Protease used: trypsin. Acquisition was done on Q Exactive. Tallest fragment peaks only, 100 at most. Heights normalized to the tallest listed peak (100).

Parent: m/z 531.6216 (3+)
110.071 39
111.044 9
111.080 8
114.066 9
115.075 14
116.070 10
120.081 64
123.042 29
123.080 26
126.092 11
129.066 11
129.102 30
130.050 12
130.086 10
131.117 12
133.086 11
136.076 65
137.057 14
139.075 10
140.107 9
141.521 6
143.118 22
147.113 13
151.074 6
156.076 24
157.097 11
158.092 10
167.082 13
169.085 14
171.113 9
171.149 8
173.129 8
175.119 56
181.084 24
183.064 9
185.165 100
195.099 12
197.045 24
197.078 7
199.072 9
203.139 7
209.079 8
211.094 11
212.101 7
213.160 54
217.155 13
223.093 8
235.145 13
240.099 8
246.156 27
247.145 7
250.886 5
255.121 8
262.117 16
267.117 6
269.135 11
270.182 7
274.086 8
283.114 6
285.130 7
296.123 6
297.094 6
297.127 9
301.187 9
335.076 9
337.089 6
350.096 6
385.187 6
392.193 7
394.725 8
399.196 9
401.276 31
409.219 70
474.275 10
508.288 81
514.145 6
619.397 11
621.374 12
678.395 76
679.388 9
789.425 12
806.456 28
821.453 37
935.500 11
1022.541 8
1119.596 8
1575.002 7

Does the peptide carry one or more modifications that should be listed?
No modification to report.

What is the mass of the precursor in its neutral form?
Evaluating 3 × (m/z − 1.00728) gives 1591.843 Da.

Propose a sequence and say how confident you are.
#1 IVFNPSEQGLVYAR (confidence 99%)

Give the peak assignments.
| m/z | ion |
|---|---|
| 120.081 | F immonium |
| 136.076 | Y immonium |
| 143.118 | internal-GL-CO |
| 158.092 | y1-NH3 |
| 171.113 | internal-GL |
| 175.119 | y1 |
| 185.165 | a2 |
| 213.160 | b2 |
| 246.156 | y2 |
| 247.145 | internal-VF |
| 262.117 | internal-FN |
| 270.182 | internal-GLV |
| 392.193 | y3-NH3 |
| 409.219 | y3 |
| 474.275 | b4 |
| 508.288 | y4 |
| 621.374 | y5 |
| 678.395 | y6 |
| 789.425 | y7-NH3 |
| 806.456 | y7 |
| 935.500 | y8 |
| 1022.541 | y9 |
| 1119.596 | y10 |

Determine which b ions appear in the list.
b2 and b4.